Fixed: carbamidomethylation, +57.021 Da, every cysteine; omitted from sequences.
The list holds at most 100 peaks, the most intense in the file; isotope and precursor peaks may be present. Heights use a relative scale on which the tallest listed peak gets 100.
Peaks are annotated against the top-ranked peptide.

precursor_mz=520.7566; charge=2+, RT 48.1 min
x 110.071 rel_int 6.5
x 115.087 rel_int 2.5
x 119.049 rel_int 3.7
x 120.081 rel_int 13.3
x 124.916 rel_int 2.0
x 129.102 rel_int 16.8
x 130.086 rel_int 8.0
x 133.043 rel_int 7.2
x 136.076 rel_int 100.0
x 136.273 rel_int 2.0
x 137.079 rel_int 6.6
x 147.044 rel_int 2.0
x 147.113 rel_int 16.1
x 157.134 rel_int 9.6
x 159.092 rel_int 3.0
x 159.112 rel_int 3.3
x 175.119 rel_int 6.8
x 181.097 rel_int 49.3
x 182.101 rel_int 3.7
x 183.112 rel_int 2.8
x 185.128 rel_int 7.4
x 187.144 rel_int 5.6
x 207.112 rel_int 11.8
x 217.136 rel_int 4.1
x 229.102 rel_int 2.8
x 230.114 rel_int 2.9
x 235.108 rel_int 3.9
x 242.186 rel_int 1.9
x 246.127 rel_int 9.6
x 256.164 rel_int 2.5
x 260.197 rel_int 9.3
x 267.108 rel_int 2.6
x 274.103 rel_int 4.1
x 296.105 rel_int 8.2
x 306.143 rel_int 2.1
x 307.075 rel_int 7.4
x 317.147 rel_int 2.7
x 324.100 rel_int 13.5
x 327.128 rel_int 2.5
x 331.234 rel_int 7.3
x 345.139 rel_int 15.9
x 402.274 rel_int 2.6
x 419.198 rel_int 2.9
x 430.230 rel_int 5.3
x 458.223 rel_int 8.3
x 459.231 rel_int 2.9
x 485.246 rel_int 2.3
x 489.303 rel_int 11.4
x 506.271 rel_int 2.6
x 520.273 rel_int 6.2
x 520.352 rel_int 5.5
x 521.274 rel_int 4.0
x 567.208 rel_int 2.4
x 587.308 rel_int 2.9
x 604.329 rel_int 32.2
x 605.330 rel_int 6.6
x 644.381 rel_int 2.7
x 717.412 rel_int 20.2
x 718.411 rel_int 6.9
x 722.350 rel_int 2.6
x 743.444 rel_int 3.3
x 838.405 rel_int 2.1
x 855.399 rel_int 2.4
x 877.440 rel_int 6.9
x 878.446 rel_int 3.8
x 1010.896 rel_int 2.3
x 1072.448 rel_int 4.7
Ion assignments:
  147.113 y1
  260.197 y2
  331.234 y3
  402.274 y4
  489.303 y5
  604.329 y6
  717.412 y7
  877.440 y8
  324.100 b2
  129.102 y1-H2O
  130.086 y1-NH3
  242.186 y2-H2O
  587.308 y6-NH3
  296.105 a2
  157.134 int(AL-CO)
  185.128 int(AL)
  230.114 int(SAA)
  256.164 int(AAL)
  274.103 int(N(+0.98)SA)
  345.139 int(N(+0.98)SAA)
  133.043 imm C(cam)
  136.076 imm Y
  137.079 imm Y isotope
  605.330 y6 isotope
  718.411 y7 isotope
  878.446 y8 isotope
ID: YCIN(+0.98)SAALK 99%
Molecular formula: C45H73N11O15S | Mass error: -2.1 ppm | Backbone bonds with an ion: 8 of 8 | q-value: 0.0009 | Protein's organism: Cupriavidus metallidurans | Observed mass: 1039.499 Da

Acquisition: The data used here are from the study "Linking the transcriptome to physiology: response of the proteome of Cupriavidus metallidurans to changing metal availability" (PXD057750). Biological source: Cupriavidus metallidurans CH34. Recorded for this sample: medium: Tris-buffered mineral salt medium with sodium gluconate. Proteins were proteolysed with trypsin. Instrument: Orbitrap Exploris 480, HCD.